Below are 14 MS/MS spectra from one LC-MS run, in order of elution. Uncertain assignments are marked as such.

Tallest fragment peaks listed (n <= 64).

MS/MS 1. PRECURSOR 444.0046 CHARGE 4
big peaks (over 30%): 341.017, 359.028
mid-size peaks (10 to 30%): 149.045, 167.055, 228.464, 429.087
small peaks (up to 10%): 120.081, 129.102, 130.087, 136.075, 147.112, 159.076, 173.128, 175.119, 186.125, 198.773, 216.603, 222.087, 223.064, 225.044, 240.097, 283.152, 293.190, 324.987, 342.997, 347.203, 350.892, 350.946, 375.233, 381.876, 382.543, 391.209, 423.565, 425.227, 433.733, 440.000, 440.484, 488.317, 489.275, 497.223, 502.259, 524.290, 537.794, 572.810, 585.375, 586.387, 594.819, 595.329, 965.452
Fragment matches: 175.119 y1 +R; 375.233 y3 +LS; 488.317 y4 +L; 585.375 y5 +P; 293.190 y5++; 283.152 b4++; 425.227 b8++; 489.275 b9++ +K; 537.794 b10++ +P; 594.819 b11++ +N
Best candidate: RHRDGVAGKPNPLLSR
How sure: probable, 90%
Error: -1.4 ppm | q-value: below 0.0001 | Protein: Zinc finger protein 385A (ZNF385A, Q96PM9) | Protein's organism: Homo sapiens

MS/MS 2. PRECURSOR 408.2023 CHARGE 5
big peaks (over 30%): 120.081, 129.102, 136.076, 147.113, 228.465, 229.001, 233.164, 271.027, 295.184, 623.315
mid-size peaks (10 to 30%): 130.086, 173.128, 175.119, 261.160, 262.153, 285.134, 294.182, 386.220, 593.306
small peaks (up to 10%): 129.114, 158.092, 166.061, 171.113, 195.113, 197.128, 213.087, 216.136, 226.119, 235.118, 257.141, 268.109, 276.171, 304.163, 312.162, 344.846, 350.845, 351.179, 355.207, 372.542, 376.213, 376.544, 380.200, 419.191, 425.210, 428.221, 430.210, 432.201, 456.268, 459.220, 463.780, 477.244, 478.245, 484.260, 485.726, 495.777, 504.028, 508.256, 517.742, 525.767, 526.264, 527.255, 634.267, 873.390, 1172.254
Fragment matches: 175.119 y1 +R; 262.153 y2 +S; 425.210 y3 +Y; 526.264 y4 +T; 623.315 y5 +P; 312.162 y5++; 376.213 y6++ +K; 477.244 y8++ +DS; 525.767 y9++ +P; 350.845 y9+++; 285.134 b2 +FH; 432.201 b3 +F; 634.267 b5 +SD; 430.210 b7++ +KP; 158.092 y1-NH3; 508.256 y4-H2O; 485.726 b8-NH3++; 257.141 a2; 120.081 immonium F; 129.114 immonium R; 136.076 immonium Y
Best candidate: FHFSDKPQPDSKPTYSR
How sure: confident, 99%
Error: -0.0 ppm | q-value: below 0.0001 | Protein: Bromodomain adjacent to zinc finger domain protein 1A (BAZ1A, Q9NRL2) | Protein's organism: Homo sapiens

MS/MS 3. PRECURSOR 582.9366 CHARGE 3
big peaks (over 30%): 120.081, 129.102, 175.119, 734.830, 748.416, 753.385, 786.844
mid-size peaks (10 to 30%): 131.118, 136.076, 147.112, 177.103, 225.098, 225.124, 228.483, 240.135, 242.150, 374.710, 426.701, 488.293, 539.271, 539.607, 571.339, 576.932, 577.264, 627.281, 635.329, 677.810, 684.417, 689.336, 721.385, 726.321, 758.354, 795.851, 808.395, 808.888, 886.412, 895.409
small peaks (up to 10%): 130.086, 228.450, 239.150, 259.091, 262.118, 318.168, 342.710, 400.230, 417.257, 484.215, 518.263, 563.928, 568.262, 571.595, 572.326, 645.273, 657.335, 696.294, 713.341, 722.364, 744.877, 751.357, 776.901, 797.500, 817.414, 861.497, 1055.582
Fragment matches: 175.119 y1 +R; 696.294 y5; 426.701 y6++ +R; 484.215 y7++ +D; 563.928 y13+++; 262.118 b3 +GGF; 895.409 b8; 786.844 b13++; 627.281 y9-NH3++; 677.810 y10-NH3++; 734.830 y11-NH3++; 576.932 prec-H2O+++; 577.264 prec-NH3+++; 120.081 immonium F; 136.076 immonium Y
Best candidate: GGFNTFRDRENYDR
How sure: probable, 90%
Error: +0.6 ppm | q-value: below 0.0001 | Protein: Probable ATP-dependent RNA helicase DDX5 (DDX5, P17844) | Protein's organism: Homo sapiens
Probably co-isolated: IQKEEEEILM[Oxidation]ANKR/3 at m/z 582.97, with 242.150 b2; 417.257 y3; 488.293 y4; 635.329 y5; 748.416 y6; 861.497 y7; 886.412 b7

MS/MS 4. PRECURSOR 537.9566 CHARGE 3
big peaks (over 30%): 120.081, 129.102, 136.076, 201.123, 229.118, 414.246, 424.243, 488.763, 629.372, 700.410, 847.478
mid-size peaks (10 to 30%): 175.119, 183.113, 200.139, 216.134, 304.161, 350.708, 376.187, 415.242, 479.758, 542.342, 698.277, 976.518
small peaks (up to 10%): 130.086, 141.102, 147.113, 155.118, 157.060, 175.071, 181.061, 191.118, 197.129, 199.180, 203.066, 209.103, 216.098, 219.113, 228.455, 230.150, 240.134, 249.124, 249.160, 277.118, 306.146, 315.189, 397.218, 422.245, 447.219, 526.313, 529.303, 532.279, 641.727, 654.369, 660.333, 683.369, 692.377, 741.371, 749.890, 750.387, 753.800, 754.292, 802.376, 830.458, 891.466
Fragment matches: 175.119 y1 +R; 304.161 y2 +E; 532.279 y4 +ID; 660.333 y5 +Q; 749.890 y12++; 741.371 y12-NH3++; 199.180 a2; 750.387 y12++ iso1
Best candidate: LLHVKETMQIDER
How sure: likely, 75%

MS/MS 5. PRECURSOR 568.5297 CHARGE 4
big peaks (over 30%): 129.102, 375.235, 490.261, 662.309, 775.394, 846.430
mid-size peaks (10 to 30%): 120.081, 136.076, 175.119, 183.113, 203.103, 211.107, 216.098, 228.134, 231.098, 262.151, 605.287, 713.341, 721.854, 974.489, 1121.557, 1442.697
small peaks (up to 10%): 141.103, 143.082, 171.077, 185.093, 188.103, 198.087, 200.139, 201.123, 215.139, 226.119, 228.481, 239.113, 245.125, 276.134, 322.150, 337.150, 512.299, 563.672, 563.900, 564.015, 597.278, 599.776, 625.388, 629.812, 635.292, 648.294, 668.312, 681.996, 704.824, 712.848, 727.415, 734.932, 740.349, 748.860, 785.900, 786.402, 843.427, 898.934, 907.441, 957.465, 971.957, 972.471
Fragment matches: 175.119 y1 +R; 262.151 y2 +S; 375.235 y3 +I; 490.261 y4 +D; 605.287 y5 +D; 662.309 y6 +G; 775.394 y7 +L; 846.430 y8 +A; 974.489 y9 +Q; 1121.557 y10 +F; 629.812 y11++ +H; 1442.697 y13 +PS; 721.854 y13++; 785.900 y14++ +K; 907.441 y16++ +EN; 971.957 y17++ +E; 681.996 y18+++ +T; 228.134 b2 +LN; 713.341 b12++; 748.860 b13++ +A; 245.125 y2-NH3; 957.465 y9-NH3; 712.848 y13-H2O++; 898.934 y16-NH3++; 211.107 b2-NH3; 704.824 b12-NH3++; 740.349 b13-NH3++; 200.139 a2; 183.113 int(IS-H2O); 185.093 int(PS); 188.103 int(NT-CO); 198.087 int(NT-H2O); 201.123 int(IS); 203.103 int(TE-CO); 216.098 int(NT); 231.098 int(TE); 276.134 int(FQ); 322.150 int(PSH); 597.278 int(PSHFQ); 668.312 int(PSHFQA); 120.081 immonium F; 786.402 y14++ iso1
Best candidate: LNTEENKPSHFQALGDDISR
How sure: confident, 99%
Error: -1.3 ppm | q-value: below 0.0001 | Protein: DNA polymerase theta (POLQ, O75417) | Protein's organism: Homo sapiens

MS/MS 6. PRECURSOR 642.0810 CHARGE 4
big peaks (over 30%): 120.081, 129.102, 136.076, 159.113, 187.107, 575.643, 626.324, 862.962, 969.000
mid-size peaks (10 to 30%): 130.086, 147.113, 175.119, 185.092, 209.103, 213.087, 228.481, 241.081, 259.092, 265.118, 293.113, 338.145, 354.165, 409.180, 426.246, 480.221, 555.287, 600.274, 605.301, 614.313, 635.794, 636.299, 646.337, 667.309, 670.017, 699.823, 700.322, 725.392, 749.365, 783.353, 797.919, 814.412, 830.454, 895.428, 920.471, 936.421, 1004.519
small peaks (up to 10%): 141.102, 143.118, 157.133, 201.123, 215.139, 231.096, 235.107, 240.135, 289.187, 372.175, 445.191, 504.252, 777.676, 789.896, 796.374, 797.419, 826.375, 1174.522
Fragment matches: 147.113 y1 +K; 830.454 y8; 862.962 y16++; 575.643 y16+++; 920.471 y17++ +D; 969.000 y18++ +P; 646.337 y18+++; 1004.519 y19++ +A; 670.017 y19+++; 187.107 b2 +SV; 445.191 b4 +EE; 129.102 y1-H2O; 130.086 y1-NH3; 159.113 a2; 354.165 int(EEI-H2O); 372.175 int(EEI)
Best candidate: SVEEIAPDPSEAKRPEPPSTSTLK
How sure: probable, 90%
Error: -0.8 ppm | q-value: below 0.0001 | Protein: E3 ubiquitin-protein ligase RAD18 (RAD18, Q9NS91) | Protein's organism: Homo sapiens

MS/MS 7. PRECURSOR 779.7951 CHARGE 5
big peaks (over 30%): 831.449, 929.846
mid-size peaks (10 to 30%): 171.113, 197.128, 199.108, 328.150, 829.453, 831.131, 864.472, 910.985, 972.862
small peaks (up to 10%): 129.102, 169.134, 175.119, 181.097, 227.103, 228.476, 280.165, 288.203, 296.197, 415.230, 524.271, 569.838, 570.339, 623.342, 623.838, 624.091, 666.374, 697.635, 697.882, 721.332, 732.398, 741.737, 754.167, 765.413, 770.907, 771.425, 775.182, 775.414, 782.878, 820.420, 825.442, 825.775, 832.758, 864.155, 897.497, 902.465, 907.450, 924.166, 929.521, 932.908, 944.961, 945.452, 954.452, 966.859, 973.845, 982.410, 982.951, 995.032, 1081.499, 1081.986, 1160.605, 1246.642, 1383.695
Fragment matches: 175.119 y1 +R; 732.398 y7; 829.453 y8 +P; 1246.642 y13; 1383.695 y14 +H; 910.985 y18++; 995.032 y20++ +PA; 415.230 b4; 820.420 b7 +YLE; 907.450 b8 +S; 782.878 b14++; 902.465 y18-NH3++
Best candidate: KTQGYLESPKESSEPTGSPAPVIQHSSATAPSNGLSVR
How sure: probable, 90%
Error: -0.1 ppm | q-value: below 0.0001 | Protein: Cyclic AMP-dependent transcription factor ATF-7 (ATF7, P17544) | Protein's organism: Homo sapiens

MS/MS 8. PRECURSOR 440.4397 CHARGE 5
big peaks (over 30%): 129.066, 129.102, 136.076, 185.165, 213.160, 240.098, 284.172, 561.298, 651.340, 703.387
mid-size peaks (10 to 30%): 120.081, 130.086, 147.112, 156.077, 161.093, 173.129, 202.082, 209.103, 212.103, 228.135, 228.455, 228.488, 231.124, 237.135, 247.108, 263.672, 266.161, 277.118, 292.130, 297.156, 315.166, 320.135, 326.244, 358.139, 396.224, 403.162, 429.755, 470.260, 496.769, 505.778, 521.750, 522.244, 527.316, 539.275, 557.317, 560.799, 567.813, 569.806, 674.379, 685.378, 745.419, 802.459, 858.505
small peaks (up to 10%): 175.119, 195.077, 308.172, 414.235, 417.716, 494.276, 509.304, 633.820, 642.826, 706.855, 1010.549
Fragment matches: 147.112 y1 +K; 284.172 y2 +H; 703.387 y6; 802.459 y7 +V; 470.260 y8++ +H; 1010.549 y9 +A; 505.778 y9++; 569.806 y10++ +Q; 651.340 y11++ +Y; 213.160 b2 +IV; 326.244 b3 +L; 527.316 b5 +NS; 129.102 y1-H2O; 130.086 y1-NH3; 266.161 y2-H2O; 685.378 y6-H2O; 496.769 y9-H2O++; 560.799 y10-H2O++; 561.298 y10-NH3++; 642.826 y11-NH3++; 706.855 y12-NH3++; 509.304 b5-H2O; 185.165 a2; 202.082 int(NS); 209.103 int(AH); 228.135 int(LN); 237.135 int(HV); 292.130 int(QY); 297.156 int(LNS-H2O); 308.172 int(AHV); 315.166 int(LNS); 414.235 int(VLNS); 120.081 immonium F; 136.076 immonium Y
Best candidate: IVLNSIEQYQAHVSGFKHK
How sure: confident, 99%
Error: -1.0 ppm | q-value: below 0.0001 | Protein: Zinc finger protein 346 (ZNF346, Q9UL40) | Protein's organism: Homo sapiens

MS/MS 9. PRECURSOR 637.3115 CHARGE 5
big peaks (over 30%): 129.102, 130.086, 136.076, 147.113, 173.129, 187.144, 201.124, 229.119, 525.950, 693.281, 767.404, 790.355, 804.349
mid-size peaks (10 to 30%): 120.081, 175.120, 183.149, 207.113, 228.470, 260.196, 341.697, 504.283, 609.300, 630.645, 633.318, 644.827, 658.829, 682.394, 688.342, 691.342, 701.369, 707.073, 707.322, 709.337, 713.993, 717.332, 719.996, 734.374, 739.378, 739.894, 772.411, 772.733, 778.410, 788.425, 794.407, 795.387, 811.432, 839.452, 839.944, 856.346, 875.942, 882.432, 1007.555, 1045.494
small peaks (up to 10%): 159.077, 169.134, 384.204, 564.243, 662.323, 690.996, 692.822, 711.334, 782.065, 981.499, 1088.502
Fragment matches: 147.113 y1 +K; 260.196 y2 +L; 682.394 y6; 341.697 y6++; 811.432 y7 +E; 1007.555 y9 +PV; 504.283 y9++; 739.894 y14++; 788.425 y15++ +P; 525.950 y15+++; 564.243 b4; 693.281 b5 +E; 856.346 b6 +Y; 804.349 b12++; 1088.502 b18++; 129.102 y1-H2O; 130.086 y1-NH3; 794.407 y7-NH3; 136.076 immonium Y
Best candidate: DRYEEYKEVEEHPPLSSSPVEHEGVLK
How sure: probable, 90%
Error: +0.2 ppm | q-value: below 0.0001 | Protein: Zinc finger protein 852 (ZNF852, Q6ZMS4) | Protein's organism: Homo sapiens

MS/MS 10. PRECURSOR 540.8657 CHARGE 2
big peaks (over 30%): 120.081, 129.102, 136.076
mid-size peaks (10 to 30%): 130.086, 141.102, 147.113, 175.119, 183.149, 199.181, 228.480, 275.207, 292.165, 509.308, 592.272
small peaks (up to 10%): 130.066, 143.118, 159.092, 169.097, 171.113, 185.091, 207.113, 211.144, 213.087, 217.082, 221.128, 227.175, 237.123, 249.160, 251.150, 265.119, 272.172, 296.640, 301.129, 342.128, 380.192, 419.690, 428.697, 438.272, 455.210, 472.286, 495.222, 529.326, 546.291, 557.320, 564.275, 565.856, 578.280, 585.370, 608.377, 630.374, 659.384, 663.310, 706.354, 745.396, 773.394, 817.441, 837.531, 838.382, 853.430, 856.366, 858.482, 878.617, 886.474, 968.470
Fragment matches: 175.119 y1 +R; 472.286 y4 +PSL; 585.370 y5 +L; 227.175 b2 +LL; 837.531 y7-NH3; 199.181 a2
Best candidate: LLLRLPSLR
How sure: probable, 90%
Error: -1.0 ppm | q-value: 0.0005
Probably co-isolated: APDELHYTYLDTFGRPVIVAYKK/5 at m/z 540.09, with 147.113 y1; 169.097 b2; 275.207 y2; 438.272 y3; 509.308 y4; 608.377 y5; 663.310 b6

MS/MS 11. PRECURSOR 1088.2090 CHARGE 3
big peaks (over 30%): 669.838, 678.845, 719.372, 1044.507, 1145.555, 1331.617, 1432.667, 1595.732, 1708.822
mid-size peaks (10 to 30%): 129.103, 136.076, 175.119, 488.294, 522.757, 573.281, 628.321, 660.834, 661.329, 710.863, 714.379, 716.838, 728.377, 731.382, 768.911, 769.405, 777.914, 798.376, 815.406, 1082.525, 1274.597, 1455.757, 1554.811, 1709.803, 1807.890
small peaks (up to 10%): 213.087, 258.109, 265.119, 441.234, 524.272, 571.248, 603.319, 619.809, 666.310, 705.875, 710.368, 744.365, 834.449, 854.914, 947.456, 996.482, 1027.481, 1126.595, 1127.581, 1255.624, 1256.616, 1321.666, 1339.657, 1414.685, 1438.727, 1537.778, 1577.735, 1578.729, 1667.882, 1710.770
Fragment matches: 175.119 y1 +R; 488.294 y4 +QGK; 603.319 y5 +D; 731.382 y6 +Q; 947.456 y8 +SE; 1044.507 y9 +P; 522.757 y9++; 1145.555 y10 +T; 573.281 y10++; 1274.597 y11 +E; 1331.617 y12 +G; 666.310 y12++; 1432.667 y13 +T; 716.838 y13++; 1595.732 y14 +Y; 798.376 y14++; 1708.822 y15 +L; 854.914 y15++; 1807.890 y16 +V; 258.109 b2 +QE; 744.365 b7; 815.406 b8 +A; 1126.595 b11 +PTI; 1255.624 b12 +E; 628.321 b12++; 678.845 b13++ +T; 1455.757 b14 +V; 728.377 b14++; 1554.811 b15 +V; 777.914 b15++; 834.449 b16++ +L; 1027.481 y9-NH3; 1577.735 y14-H2O; 996.482 b10-NH3; 619.809 b12-NH3++; 1339.657 b13-NH3; 669.838 b13-H2O++; 1438.727 b14-NH3; 719.372 b14-H2O++; 1537.778 b15-NH3; 768.911 b15-H2O++; 769.405 b15-NH3++; 1321.666 b25-H2O++; 265.119 int(YT); 441.234 int(PTIE); 136.076 immonium Y; 1578.729 y14-H2O iso1
Best candidate: QEGGPFKAPTIETVVLYTGETPSEQDQGKR
How sure: confident, 99%
Error: -3.1 ppm | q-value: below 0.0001 | Protein: Large ribosomal subunit protein bL32m (MRPL32, Q9BYC8) | Protein's organism: Homo sapiens

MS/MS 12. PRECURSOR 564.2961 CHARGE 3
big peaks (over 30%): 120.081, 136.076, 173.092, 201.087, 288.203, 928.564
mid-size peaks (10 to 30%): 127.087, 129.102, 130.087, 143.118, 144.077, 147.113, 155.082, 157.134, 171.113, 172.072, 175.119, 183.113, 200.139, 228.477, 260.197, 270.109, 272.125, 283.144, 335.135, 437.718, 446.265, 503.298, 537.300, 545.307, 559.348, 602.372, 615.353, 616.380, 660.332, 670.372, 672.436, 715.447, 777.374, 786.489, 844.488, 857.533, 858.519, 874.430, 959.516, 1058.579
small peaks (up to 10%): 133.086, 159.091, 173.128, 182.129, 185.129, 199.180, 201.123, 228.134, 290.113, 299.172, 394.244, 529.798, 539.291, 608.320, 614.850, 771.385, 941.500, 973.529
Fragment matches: 175.119 y1 +R; 288.203 y2 +I; 715.447 y6; 844.488 y7 +E; 959.516 y8 +D; 1058.579 y9 +V; 529.798 y9++; 614.850 y11++ +GL; 172.072 b2 +NG; 335.135 b3 +Y; 941.500 y8-H2O; 670.372 y12-NH3++; 144.077 a2; 299.172 int(QGL); 136.076 immonium Y; 615.353 y11++ iso1
Best candidate: NGYQGLVDELAKDIR
How sure: confident, 99%
Error: -1.3 ppm | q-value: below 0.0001 | Protein: Ras GTPase-activating-like protein IQGAP3 (IQGAP3, Q86VI3) | Protein's organism: Homo sapiens
Probably co-isolated: AEAAGLIGWLK/2 at m/z 564.82, with 147.113 y1; 201.087 b2; 260.197 y2; 272.125 b3; 503.298 y4; 616.380 y5; 786.489 y7; 928.564 y9

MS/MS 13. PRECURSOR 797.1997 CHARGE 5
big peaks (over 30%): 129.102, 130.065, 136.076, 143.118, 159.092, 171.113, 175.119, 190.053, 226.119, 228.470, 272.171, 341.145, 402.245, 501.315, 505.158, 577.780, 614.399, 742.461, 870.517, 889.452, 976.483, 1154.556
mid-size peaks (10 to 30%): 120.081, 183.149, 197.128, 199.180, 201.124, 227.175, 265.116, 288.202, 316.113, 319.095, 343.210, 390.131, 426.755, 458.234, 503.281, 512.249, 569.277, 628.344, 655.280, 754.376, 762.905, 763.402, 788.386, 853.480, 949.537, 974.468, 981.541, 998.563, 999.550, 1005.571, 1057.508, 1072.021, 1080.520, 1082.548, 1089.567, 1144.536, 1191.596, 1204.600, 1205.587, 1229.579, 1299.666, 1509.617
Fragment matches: 175.119 y1 +R; 288.202 y2 +I; 402.245 y3 +N; 501.315 y4 +V; 614.399 y5 +L; 742.461 y6 +Q; 870.517 y7 +Q; 998.563 y8 +Q; 1299.666 y10 +DW; 762.905 y12++ +PQ; 171.113 b2 +VA; 655.280 b13++; 1509.617 b15 +AE; 1072.021 b21++; 1229.579 b23++ +WE; 853.480 y7-NH3; 981.541 y8-NH3; 754.376 y12-NH3++; 143.118 a2; 341.145 int(PQD); 512.249 int(PVWE); 136.076 immonium Y; 159.092 immonium W; 763.402 y12++ iso1
Best candidate: VAYEGSDSEKGEGAEPLKVPVWEPQDWQQQLVNIR
How sure: probable, 90%
Error: +1.9 ppm | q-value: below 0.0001 | Protein: Endonuclease III-like protein 1 (NTHL1, P78549) | Protein's organism: Homo sapiens

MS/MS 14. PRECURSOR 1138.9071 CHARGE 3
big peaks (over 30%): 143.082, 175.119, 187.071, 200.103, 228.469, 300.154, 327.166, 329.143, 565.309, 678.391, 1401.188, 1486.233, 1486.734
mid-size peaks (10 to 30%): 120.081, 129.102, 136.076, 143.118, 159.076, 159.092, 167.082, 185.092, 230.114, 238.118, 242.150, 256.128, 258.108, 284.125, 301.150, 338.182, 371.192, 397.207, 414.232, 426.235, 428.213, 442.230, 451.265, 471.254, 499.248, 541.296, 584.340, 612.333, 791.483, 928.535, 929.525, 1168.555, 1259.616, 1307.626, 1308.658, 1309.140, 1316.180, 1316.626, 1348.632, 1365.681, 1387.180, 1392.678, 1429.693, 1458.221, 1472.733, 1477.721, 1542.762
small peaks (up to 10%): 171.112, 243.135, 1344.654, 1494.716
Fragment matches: 175.119 y1 +R; 338.182 y2 +Y; 451.265 y3 +L; 565.309 y4 +N; 678.391 y5 +L; 791.483 y6 +I; 928.535 y7 +H; 143.082 b2 +AA; 200.103 b3 +G; 329.143 b4 +E; 442.230 b5 +L; 499.248 b6 +G; 612.333 b7 +I; 301.150 a4; 414.232 a5; 471.254 a6; 584.340 a7; 230.114 int(SAA); 238.118 int(PSA-H2O); 242.150 int(GIA); 256.128 int(PSA); 258.108 int(AGE); 300.154 int(GEL); 327.166 int(PSAA); 371.192 int(AGEL); 426.235 int(PSAAV); 136.076 immonium Y
Best candidate: AAGELGIAVCNIPSAAVEETADSTICHILNLYR
How sure: probable, 90%
Error: +1.0 ppm | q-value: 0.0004 | Protein: C-terminal-binding protein 2 (CTBP2, P56545) | Protein's organism: Homo sapiens

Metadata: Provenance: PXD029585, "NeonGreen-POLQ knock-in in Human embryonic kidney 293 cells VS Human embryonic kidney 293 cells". The sample was sourced from Homo sapiens. The sample: strain: HEK-293T; material: nuclear extract; extract: mNeonGreen-Trap immunoprecipitation. Digest: trypsin. Fragmentation was carried out by HCD, with Orbitrap Exploris 480 as the instrument.